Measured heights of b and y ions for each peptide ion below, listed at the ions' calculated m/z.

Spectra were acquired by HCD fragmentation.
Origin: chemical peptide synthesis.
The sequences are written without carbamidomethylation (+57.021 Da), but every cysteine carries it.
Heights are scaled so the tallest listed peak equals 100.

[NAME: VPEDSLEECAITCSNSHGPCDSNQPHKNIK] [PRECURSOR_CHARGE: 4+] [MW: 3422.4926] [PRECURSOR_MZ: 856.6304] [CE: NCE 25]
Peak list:
147.113	10 y1,
197.128	13 b2,
368.727	14 y6++,
441.198	17 b4,
533.294	32 y9++,
693.974	11 y18+++,
727.657	27 y19+++,
736.446	25 y6,
747.860	18 y13++,
765.352	15 y20+++,
789.031	19 y21+++,
816.389	10 y14++,
842.374	23 y22+++,
859.905	15 y15++,
885.388	18 y23+++,
899.399	12 b8,
960.443	14 y17++,
966.097	24 y25+++,
1033.450	24 y27+++,
1040.458	34 y18++,
1076.464	36 y28+++,
1090.982	100 y19++,
1130.467	28 b10,
1147.524	39 y20++,
1179.967	11 b21++,
1183.042	17 y21++,
1243.551	12 b11,
1344.534	11 b24++,
1929.795	11 b17

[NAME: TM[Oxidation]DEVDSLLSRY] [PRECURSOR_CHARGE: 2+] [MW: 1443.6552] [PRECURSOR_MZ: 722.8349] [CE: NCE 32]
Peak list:
182.081	9 y1,
249.090	33 b2,
338.182	6 y2,
364.117	27 b3,
425.214	28 y3,
493.160	25 b4,
538.298	28 y4,
592.228	5 b5,
651.382	11 y5,
707.255	3 b6,
738.414	55 y6,
853.441	100 y7,
952.510	61 y8,
1081.552	29 y9,
1196.579	92 y10

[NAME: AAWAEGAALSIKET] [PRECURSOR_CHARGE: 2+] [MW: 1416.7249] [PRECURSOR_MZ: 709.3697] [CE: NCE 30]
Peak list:
120.066	10 y1,
143.081	14 b2,
249.108	6 y2,
329.161	100 b3,
377.203	100 y3,
400.198	54 b4,
490.287	22 y4,
529.241	19 b5,
577.319	49 y5,
586.262	14 b6,
638.333	10 y12++,
649.841	2 b13++,
657.299	20 b7,
690.403	26 y6,
728.336	25 b8,
761.440	29 y7,
832.477	15 y8,
841.420	10 b9,
889.499	63 y9,
928.452	4 b10,
1018.542	60 y10,
1089.579	64 y11,
1275.658	10 y12,
1298.674	2 b13

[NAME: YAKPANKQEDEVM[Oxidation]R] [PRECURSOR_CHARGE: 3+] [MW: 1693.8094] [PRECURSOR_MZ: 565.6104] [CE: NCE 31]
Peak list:
175.119	6 y1,
235.108	7 b2,
322.154	2 y2,
363.203	3 b3,
451.248	3 b8++,
515.769	3 b9++,
550.265	7 y4,
582.769	3 y9++,
618.288	6 y10++,
665.292	10 y5,
666.814	100 y11++,
730.862	17 y12++,
766.380	7 y13++,
773.430	6 b7,
794.335	14 y6,
922.393	9 y7

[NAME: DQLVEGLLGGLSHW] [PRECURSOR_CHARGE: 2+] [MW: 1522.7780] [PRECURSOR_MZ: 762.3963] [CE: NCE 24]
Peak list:
205.097	4 y1,
244.093	88 b2,
342.156	7 y2,
357.177	100 b3,
429.188	11 y3,
456.245	41 b4,
542.272	7 y4,
585.288	12 b5,
599.294	20 y5,
640.854	10 y12++,
642.309	7 b6,
656.315	73 y6,
755.393	22 b7,
769.399	38 y7,
868.477	16 b8,
882.483	11 y8,
925.499	5 b9,
939.505	68 y9,
982.520	3 b10,
1068.547	97 y10,
1167.616	49 y11,
1280.700	19 y12

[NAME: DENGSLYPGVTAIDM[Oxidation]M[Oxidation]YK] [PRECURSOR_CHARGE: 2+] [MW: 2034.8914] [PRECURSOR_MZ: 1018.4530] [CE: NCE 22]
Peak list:
147.113	1 y1,
245.077	2 b2,
310.176	1 y2,
359.120	2 b3,
416.141	4 b4,
503.173	5 b5,
604.247	3 y4,
616.257	11 b6,
629.296	4 y11++,
710.828	6 y12++,
719.274	8 y5,
779.321	29 b7,
832.358	3 y6,
839.397	1 y15++,
876.373	1 b8,
896.418	2 y16++,
903.395	4 y7,
933.395	1 b9,
1004.443	15 y8,
1032.463	6 b10,
1103.511	1 y9,
1133.511	1 b11,
1160.533	3 y10,
1204.548	1 b12,
1257.585	100 y11,
1317.632	1 b13,
1420.649	21 y12,
1533.733	3 y13,
1620.765	1 y14,
1677.786	1 y15

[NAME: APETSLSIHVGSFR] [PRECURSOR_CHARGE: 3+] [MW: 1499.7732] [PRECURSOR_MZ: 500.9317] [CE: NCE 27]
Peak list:
169.097	32 b2,
175.119	3 y1,
298.140	12 b3,
322.187	1 y2,
351.688	30 y6++,
399.187	4 b4,
408.230	4 y7++,
409.219	4 y3,
451.746	21 y8++,
466.241	47 y4,
468.743	15 b9++,
508.288	16 y9++,
518.277	2 b10++,
551.804	39 y10++,
565.309	42 y5,
599.304	1 b6,
602.328	99 y11++,
666.849	100 y12++,
686.336	2 b7,
702.368	27 y6,
715.375	27 y13++,
799.420	1 b8,
815.452	7 y7,
902.484	12 y8,
936.479	1 b9,
1015.568	3 y9,
1102.600	2 y10

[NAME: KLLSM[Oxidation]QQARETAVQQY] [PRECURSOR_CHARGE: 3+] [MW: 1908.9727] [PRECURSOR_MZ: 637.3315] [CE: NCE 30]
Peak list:
182.081	54 y1,
242.186	4 b2,
310.140	12 y2,
355.270	5 b3,
601.322	3 b10++,
651.845	20 b11++,
687.364	100 b12++,
736.898	99 b13++,
800.927	53 b14++,
864.957	17 b15++